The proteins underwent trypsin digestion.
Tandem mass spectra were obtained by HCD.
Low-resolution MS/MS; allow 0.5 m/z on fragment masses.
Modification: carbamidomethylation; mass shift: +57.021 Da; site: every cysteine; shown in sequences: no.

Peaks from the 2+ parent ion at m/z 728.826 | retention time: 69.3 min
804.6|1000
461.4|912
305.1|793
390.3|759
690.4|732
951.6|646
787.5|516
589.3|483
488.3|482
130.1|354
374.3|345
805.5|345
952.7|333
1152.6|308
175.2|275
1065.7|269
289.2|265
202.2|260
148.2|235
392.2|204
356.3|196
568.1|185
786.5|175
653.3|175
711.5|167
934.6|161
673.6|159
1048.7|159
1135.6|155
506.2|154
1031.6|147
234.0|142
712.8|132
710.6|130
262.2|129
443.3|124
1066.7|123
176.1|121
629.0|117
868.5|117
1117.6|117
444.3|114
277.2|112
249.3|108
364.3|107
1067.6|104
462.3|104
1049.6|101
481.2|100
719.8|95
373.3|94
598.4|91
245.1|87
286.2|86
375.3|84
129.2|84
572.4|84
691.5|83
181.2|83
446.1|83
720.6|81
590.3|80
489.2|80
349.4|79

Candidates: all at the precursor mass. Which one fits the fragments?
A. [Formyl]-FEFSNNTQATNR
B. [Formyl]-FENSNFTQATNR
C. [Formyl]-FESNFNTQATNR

Answer: C
The matched b and y ions number 13 for A, 13 for B and 17 for C.

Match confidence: 90%
Peak labels: 148.2 = a1, 175.2 = y1, 176.1 = b1, 277.2 = a2, 289.2 = y2, 305.1 = b2, 364.3 = a3, 374.3 = b3-H2O, 375.3 = b3-H2O isotope, 390.3 = y3, 392.2 = b3, 443.3 = y4-H2O, 461.4 = y4, 462.3 = y4 isotope, 488.3 = b4-H2O, 506.2 = b4, 572.4 = y5-NH3, 589.3 = y5, 590.3 = y5 isotope, 653.3 = b5, 690.4 = y6, 691.5 = y6 isotope, 719.8 = p-H2O++, 786.5 = y7-H2O, 804.6 = y7, 805.5 = y7 isotope, 868.5 = b7, 934.6 = y8-NH3, 951.6 = y8, 952.7 = y8 isotope, 1065.7 = y9, 1066.7 = y9 isotope, 1135.6 = y10-NH3, 1152.6 = y10